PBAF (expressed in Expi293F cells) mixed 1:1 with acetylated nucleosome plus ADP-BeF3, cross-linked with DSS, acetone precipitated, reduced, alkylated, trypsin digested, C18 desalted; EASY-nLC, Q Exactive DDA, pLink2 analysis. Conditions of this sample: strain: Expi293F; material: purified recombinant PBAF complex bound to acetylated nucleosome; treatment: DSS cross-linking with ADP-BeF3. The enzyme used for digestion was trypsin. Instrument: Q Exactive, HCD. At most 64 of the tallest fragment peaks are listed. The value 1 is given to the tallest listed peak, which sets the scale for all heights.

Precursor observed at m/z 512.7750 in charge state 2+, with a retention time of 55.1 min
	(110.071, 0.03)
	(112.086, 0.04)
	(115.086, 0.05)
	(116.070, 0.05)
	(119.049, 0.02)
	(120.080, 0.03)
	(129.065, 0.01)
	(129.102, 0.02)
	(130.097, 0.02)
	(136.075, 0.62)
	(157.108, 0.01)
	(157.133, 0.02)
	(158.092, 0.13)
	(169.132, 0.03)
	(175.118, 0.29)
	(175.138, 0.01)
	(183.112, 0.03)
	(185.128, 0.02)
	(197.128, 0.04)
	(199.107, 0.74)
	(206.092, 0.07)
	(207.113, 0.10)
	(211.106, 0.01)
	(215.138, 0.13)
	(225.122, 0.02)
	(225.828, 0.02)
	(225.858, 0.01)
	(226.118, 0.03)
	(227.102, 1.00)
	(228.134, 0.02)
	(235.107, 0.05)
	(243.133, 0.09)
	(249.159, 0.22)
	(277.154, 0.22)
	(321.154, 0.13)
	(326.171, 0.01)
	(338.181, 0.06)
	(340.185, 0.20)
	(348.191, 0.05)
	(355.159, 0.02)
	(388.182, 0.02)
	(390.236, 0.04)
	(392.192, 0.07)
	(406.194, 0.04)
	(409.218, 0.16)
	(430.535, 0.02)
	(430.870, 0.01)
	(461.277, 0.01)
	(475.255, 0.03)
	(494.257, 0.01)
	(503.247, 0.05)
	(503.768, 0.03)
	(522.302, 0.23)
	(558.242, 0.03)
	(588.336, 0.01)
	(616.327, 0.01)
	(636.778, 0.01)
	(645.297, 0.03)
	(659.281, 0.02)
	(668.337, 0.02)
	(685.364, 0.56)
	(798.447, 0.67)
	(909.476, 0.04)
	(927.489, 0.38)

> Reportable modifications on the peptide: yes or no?
The answer is no.

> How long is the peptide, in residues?
8 residues in total.

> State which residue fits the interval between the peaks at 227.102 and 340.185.
For a gap of 113.083, the match is leucine or isoleucine (L/I), with residue mass 113.084.

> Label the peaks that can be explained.
175.12 y1 +R
338.18 y2 +Y
409.22 y3 +A
522.30 y4 +L
685.36 y5 +Y
798.45 y6 +I
927.49 y7 +E
227.10 b2 +PE
340.19 b3 +I
503.25 b4 +Y
616.33 b5 +L
157.11 y1-H2O
158.09 y1-NH3
321.15 y2-NH3
392.19 y3-NH3
668.34 y5-NH3
909.48 y7-H2O
199.11 a2
475.26 a4
588.34 a5
503.77 parent-H2O 2+
157.13 int(LA-CO)
185.13 int(LA)
207.11 int(AY-CO)
215.14 int(EI-CO)
225.12 int(EI-H2O)
235.11 int(AY)
243.13 int(EI)
249.16 int(IY-CO)
277.15 int(IY)
348.19 int(YLA)
388.18 int(EIY-H2O)
390.24 int(IYL)
406.19 int(EIY)
461.28 int(IYLA)
112.09 immonium R-NH3
136.08 immonium Y

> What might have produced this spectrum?
PEIYLAYR
Chance of being right: 0.99

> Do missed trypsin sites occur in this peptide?
The peptide contains none.

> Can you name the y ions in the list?
y1, y2, y3, y4, y5, y6 and y7.